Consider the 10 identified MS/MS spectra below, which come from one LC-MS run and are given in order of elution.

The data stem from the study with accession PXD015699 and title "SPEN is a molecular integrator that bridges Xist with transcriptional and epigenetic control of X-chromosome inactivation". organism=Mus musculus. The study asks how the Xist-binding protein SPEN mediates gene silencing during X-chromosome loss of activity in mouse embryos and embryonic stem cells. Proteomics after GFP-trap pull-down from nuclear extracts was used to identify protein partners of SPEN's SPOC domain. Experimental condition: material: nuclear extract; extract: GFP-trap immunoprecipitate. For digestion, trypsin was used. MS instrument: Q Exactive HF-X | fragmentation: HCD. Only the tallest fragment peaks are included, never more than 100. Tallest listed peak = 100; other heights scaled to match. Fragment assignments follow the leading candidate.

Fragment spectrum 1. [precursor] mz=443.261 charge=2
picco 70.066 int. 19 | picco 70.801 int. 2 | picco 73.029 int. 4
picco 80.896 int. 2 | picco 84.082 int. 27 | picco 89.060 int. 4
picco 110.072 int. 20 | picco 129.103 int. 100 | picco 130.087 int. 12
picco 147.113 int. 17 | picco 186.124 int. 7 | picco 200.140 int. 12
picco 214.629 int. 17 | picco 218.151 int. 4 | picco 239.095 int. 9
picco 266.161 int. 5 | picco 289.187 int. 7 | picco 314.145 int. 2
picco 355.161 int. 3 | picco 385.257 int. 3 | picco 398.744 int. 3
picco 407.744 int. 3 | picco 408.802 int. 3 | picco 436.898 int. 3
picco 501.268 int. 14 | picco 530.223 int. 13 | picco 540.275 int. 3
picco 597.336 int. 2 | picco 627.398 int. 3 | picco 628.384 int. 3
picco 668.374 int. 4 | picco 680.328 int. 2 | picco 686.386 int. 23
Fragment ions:
mz,ion
147.113,y1+
218.151,y2+
289.187,y3+
501.268,y5+
686.386,y7+
407.744,y8++
200.140,b2+
385.257,b4+
597.336,b6+
668.374,b7+
129.103,y1-H2O+
130.087,y1-NH3+
355.161,internal PDAA
70.066,Imm-P
84.082,Imm-K-NH3
ID: AKGKPDAAK
Posterior probability: 0.99
Close rivals: none in contention
Formula: C38H68N12O12
Monoisotopic mass: 884.5080 Da
Bond coverage: 6 of 8

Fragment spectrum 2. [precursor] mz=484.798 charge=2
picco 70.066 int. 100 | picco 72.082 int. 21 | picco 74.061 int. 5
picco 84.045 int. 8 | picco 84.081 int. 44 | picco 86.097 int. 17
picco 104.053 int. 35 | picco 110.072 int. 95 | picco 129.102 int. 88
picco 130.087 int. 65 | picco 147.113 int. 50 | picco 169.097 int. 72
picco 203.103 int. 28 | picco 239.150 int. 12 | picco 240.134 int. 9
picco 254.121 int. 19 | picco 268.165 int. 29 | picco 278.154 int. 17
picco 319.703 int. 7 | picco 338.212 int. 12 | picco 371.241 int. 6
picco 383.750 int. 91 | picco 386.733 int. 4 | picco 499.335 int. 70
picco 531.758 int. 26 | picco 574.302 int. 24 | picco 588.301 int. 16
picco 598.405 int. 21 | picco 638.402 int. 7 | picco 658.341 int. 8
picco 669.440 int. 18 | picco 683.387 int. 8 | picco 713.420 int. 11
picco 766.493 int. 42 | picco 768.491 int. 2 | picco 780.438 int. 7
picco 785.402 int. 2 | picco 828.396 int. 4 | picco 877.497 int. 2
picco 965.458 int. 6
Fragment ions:
mz,ion
147.113,y1+
499.335,y4+
598.405,y5+
669.440,y6+
766.493,y7+
383.750,y7++
203.103,b2+
129.102,y1-H2O+
130.087,y1-NH3+
74.061,a1+
169.097,internal PA
268.165,internal PAV
70.066,Imm-P
72.082,Imm-V
84.081,Imm-K-NH3
ID: TTPAVPVRK
Posterior probability: 0.99
Close rivals: none in contention
Formula: C43H77N13O12
Monoisotopic mass: 967.5815 Da
Bond coverage: 5 of 8
Species: Mus musculus

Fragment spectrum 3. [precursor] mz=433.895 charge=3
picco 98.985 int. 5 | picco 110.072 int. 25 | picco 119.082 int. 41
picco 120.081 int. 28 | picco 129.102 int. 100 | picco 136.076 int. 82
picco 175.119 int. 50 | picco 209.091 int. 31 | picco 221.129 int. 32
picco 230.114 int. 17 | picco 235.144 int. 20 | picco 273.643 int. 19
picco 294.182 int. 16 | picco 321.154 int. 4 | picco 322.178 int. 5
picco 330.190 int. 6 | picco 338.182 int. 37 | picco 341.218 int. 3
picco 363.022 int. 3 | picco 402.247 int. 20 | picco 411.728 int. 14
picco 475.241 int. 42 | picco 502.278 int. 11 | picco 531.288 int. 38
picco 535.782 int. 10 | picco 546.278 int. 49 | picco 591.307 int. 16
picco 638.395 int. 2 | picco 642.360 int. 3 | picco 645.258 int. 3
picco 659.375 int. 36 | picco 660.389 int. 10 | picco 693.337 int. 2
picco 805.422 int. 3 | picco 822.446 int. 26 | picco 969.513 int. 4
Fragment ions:
mz,ion
175.119,y1+
402.247,y3+
531.288,y4+
659.375,y5+
330.190,y5++
822.446,y6+
411.728,y6++
969.513,y7+
535.782,y8++
230.114,b2+
642.360,y5-NH3+
805.422,y6-NH3+
591.307,y9-NH3++
120.081,Imm-F
136.076,Imm-Y
ID: TQTFYKELNR
Posterior probability: 0.99
Close rivals: none in contention
Formula: C58H90N16O18
Monoisotopic mass: 1298.6619 Da
Bond coverage: 7 of 9
Species: Mus musculus

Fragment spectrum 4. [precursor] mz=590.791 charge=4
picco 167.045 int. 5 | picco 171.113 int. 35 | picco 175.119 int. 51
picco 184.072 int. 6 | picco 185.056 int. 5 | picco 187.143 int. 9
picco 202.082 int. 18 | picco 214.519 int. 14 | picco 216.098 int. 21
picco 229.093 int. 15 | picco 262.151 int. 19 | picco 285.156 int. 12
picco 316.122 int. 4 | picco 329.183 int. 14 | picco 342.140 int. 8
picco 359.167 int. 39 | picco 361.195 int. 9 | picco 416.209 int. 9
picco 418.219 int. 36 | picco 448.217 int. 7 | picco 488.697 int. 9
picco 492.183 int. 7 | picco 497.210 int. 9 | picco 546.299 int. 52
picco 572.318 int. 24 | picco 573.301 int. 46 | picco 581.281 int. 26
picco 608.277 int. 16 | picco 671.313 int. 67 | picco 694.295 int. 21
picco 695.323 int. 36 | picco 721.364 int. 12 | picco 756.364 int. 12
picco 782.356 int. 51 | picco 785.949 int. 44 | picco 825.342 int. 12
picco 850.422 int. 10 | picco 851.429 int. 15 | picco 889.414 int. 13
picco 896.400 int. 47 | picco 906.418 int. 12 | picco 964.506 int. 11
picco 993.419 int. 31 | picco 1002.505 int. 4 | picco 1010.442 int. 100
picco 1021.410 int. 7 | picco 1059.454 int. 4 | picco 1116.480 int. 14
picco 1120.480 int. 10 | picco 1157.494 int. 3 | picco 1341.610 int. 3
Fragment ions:
mz,ion
175.119,y1+
262.151,y2+
694.295,y6+
825.342,y7+
1059.454,y9+
1116.480,y10+
1341.610,y12+
671.313,y12++
756.364,y14++
608.277,b6+
721.364,b7+
492.183,b5-NH3+
416.209,b8-H2O++
889.414,b9-NH3+
1002.505,b10-NH3+
ID: QGHGEVLQGIPKGPHMSESESR
Posterior probability: 0.90
Close rivals: none in contention
Formula: C98H158N32O34S
Monoisotopic mass: 2359.1339 Da
Bond coverage: 10 of 21
Species: Mus musculus
Another precursor seems to contribute: AVNNSNYGWR/2 at m/z 590.78, with b2+ 171.113, b3+ 285.156, y3+ 418.219, y4+ 581.281, y5+ 695.323, y6+ 782.356, y7+ 896.400, y8+ 1010.442

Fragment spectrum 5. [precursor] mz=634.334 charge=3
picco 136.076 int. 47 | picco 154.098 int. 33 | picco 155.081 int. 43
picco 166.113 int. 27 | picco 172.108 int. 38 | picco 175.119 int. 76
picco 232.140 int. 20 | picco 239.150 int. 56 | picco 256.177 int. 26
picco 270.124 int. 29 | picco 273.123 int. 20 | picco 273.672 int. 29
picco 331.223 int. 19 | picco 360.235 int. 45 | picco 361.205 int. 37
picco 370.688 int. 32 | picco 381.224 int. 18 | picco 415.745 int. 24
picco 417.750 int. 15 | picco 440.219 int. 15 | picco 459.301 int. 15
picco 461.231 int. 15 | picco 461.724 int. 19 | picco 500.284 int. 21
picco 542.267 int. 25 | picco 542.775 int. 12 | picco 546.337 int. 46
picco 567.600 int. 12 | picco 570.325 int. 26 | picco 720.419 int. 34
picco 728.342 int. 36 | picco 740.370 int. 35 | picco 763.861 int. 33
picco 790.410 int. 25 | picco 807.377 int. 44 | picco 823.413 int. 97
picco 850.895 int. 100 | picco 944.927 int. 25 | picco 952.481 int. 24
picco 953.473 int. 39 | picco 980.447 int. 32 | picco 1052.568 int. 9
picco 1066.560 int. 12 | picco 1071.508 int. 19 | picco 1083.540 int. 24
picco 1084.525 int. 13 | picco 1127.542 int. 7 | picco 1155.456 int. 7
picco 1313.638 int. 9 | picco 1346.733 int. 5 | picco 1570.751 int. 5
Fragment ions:
mz,ion
175.119,y1+
331.223,y2+
166.113,y2++
415.745,y6++
823.413,y13++
256.177,b2+
1071.508,b9+
1313.638,b11+
239.150,b2-NH3+
ID: VRPSEEMIELEKERR
Posterior probability: 0.90
Close rivals: none in contention
Formula: C79H137N25O27S
Monoisotopic mass: 1899.9836 Da
Bond coverage: 5 of 14
Species: Mus musculus

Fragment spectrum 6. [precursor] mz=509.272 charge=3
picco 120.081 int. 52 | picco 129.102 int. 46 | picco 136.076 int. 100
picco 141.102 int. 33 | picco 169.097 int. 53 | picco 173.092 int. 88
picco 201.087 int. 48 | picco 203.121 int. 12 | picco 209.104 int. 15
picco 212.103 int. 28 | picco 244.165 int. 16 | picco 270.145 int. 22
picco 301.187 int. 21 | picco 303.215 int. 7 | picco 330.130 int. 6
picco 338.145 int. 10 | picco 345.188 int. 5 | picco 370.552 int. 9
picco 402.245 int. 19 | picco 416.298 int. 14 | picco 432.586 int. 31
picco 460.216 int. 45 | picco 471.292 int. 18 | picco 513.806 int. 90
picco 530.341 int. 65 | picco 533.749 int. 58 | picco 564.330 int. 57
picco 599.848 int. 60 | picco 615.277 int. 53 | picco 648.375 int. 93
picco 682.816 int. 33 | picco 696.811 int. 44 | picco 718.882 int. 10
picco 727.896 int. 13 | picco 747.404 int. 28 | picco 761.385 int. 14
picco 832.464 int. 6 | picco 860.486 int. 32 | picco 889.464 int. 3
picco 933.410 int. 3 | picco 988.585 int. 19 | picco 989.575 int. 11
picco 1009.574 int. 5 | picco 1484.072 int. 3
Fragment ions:
mz,ion
244.165,y2+
301.187,y3+
471.292,y5+
747.404,y7+
860.486,y8+
988.585,y9+
201.087,b2+
330.130,b3+
129.102,y1-H2O+
718.882,y13-H2O++
173.092,a2+
338.145,internal EAH
120.081,Imm-F
ID: AEEAHKIFEGLGPK
Posterior probability: 0.99
Close rivals: none in contention
Formula: C69H108N18O21
Monoisotopic mass: 1524.7936 Da
Bond coverage: 8 of 13
Species: Mus musculus

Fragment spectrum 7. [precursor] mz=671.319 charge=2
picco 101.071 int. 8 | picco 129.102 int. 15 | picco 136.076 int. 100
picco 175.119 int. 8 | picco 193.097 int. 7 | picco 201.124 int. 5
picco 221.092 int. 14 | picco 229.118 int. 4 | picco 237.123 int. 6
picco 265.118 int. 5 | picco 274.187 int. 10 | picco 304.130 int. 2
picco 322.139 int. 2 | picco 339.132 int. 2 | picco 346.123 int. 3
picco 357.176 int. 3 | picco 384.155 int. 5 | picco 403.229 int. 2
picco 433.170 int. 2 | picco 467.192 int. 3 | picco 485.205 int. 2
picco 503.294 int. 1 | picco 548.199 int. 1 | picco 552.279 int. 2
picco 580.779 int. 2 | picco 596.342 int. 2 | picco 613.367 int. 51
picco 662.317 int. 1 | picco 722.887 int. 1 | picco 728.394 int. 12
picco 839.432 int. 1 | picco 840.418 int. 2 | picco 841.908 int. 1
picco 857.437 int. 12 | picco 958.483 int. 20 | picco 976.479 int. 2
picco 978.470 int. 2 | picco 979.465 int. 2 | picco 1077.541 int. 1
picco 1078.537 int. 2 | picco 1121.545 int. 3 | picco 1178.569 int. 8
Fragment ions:
mz,ion
175.119,y1+
274.187,y2+
403.229,y3+
613.367,y5+
728.394,y6+
857.437,y7+
958.483,y8+
1121.545,y9+
1178.569,y10+
221.092,b2+
384.155,b3+
485.205,b4+
596.342,y5-NH3+
839.432,y7-H2O+
580.779,y10-H2O++
467.192,b4-H2O+
193.097,a2+
662.317,prec-H2O++
201.124,internal EV-CO
229.118,internal EV
237.123,internal YT-CO
265.118,internal YT
304.130,internal GYT-H2O
322.139,internal GYT
346.123,internal TED
136.076,Imm-Y
ID: YGYTEDPLEVR
Posterior probability: 0.99
Close rivals: none in contention
Formula: C60H88N14O21
Monoisotopic mass: 1340.6248 Da
Bond coverage: 9 of 10

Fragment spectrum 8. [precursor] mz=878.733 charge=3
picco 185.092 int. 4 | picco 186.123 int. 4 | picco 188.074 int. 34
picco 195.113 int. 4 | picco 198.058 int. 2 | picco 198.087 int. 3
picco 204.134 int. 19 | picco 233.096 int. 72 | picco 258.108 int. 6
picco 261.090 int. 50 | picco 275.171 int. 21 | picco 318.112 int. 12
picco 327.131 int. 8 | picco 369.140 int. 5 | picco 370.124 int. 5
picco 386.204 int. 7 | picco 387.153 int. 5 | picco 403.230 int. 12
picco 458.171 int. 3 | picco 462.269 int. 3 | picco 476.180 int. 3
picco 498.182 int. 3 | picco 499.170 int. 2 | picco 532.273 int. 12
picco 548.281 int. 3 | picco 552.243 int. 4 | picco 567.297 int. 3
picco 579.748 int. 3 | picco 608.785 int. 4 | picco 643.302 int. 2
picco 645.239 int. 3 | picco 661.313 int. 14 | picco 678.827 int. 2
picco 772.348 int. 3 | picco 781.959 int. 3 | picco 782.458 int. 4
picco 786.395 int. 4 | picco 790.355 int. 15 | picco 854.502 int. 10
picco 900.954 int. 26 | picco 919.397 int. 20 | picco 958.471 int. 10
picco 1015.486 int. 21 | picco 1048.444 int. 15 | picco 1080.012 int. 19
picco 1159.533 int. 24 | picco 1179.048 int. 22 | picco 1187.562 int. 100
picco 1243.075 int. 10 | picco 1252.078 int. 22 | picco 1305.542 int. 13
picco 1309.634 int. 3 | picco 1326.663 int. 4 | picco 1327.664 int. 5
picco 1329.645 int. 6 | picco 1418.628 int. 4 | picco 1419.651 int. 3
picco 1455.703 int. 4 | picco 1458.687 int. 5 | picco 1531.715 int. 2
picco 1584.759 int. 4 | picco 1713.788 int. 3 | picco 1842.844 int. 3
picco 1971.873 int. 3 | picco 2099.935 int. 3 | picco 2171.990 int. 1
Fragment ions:
mz,ion
204.134,y2+
275.171,y3+
403.230,y4+
532.273,y5+
661.313,y6+
790.355,y7+
919.397,y8+
1048.444,y9+
1305.542,y11+
1418.628,y12+
1531.715,y13+
900.954,y15++
958.471,y16++
1015.486,y17++
1080.012,y18++
1187.562,y21++
1252.078,y22++
261.090,b2+
318.112,b3+
476.180,b5+
552.243,b10++
608.785,b11++
1329.645,b12+
1458.687,b13+
186.123,y2-H2O+
386.204,y4-NH3+
643.302,y6-H2O+
772.348,y7-H2O+
579.748,y10-H2O++
1179.048,y21-NH3++
1243.075,y22-H2O++
458.171,b5-H2O+
233.096,a2+
258.108,internal EQ
369.140,internal EQE-H2O
387.153,internal EQE
ID: MEGGTENDLRILEQEEEEEQAGK
Posterior probability: 0.99
Close rivals: none in contention
Formula: C106H172N30O46S
Monoisotopic mass: 2633.1763 Da
Bond coverage: 19 of 22
Species: Mus musculus

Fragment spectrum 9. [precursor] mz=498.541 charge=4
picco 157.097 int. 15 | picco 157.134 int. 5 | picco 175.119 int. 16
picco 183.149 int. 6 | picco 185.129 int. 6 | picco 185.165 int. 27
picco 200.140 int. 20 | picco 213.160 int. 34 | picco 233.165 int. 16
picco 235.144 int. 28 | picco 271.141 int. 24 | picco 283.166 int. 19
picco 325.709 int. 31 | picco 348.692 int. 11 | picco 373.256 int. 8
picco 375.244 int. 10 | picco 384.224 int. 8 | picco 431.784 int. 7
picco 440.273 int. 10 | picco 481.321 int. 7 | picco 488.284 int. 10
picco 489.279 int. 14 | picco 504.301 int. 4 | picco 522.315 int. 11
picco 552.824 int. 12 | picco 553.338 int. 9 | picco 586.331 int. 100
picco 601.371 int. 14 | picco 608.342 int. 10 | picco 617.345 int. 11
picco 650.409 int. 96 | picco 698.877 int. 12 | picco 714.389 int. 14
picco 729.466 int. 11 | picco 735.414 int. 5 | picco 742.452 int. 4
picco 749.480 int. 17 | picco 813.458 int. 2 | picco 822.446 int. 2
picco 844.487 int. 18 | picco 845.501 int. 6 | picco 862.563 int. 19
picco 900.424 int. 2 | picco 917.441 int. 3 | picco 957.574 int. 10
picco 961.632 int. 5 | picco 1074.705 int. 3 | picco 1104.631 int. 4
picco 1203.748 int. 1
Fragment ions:
mz,ion
440.273,y3+
650.409,y5+
325.709,y5++
749.480,y6+
375.244,y6++
862.563,y7+
431.784,y7++
961.632,y8+
481.321,y8++
1074.705,y9+
1203.748,y10+
157.097,b2+
271.141,b3+
384.224,b4+
917.441,b8+
504.301,internal PIHR
ID: GVNLFEQELVLVPIHRK
Posterior probability: 0.99
Close rivals: none in contention
Formula: C92H151N25O24
Monoisotopic mass: 1990.1364 Da
Bond coverage: 10 of 16
Species: Mus musculus

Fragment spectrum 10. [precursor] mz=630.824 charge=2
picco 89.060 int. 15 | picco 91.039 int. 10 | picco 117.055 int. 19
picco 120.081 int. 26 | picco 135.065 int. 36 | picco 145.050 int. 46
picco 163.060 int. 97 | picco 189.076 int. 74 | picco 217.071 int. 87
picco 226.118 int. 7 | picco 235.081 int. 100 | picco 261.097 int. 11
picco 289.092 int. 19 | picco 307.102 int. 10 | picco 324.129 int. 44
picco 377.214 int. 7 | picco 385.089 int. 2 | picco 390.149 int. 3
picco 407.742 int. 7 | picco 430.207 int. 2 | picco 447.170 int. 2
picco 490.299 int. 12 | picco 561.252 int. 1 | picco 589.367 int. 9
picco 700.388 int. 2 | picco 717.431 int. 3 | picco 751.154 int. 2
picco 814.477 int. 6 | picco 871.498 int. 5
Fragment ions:
mz,ion
377.214,y3+
490.299,y4+
589.367,y5+
717.431,y6+
814.477,y7+
407.742,y7++
871.498,y8+
390.149,b3+
447.170,b4+
120.081,Imm-F
ID: [Gln->pyro-Glu]-QMFGPQVLTTR
Posterior probability: 0.90
Close rivals: none in contention
Formula: C56H89N15O16S
Monoisotopic mass: 1259.6332 Da
Bond coverage: 6 of 10
Species: Mus musculus